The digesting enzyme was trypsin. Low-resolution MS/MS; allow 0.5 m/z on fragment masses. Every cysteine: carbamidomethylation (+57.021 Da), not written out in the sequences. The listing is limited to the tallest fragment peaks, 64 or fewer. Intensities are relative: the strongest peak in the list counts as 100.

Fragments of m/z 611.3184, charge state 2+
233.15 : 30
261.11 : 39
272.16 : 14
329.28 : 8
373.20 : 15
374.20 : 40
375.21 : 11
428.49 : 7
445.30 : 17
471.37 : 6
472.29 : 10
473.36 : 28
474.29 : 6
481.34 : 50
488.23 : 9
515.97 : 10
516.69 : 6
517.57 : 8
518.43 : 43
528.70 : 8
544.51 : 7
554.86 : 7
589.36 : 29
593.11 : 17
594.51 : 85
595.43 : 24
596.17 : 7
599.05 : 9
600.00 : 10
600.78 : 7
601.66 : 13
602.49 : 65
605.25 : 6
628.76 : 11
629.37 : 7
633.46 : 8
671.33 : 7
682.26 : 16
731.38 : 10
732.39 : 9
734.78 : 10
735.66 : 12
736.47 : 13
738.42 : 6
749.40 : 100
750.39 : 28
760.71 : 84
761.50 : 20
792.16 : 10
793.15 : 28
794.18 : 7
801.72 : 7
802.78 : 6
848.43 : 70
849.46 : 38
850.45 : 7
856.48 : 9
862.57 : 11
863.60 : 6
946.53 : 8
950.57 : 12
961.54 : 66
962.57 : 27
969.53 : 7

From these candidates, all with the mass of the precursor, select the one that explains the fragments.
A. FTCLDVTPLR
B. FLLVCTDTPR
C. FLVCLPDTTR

B, peptide FLLVCTDTPR. b and y ions with a match: 1 for A, 14 for B and 7 for C.

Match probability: 0.99
Fragment assignments: 233.15 [a2]; 261.11 [b2]; 272.16 [y2]; 373.20 [y3]; 374.20 [b3]; 445.30 [a4]; 473.36 [b4]; 474.29 [b4+i]; 481.34 [y8^2]; 488.23 [y4]; 589.36 [y5]; 602.49 [precursor-H2O^2]; 633.46 [b5]; 731.38 [y6-H2O]; 749.40 [y6]; 750.39 [y6+i]; 848.43 [y7]; 950.57 [b8]; 961.54 [y8]; 962.57 [y8+i]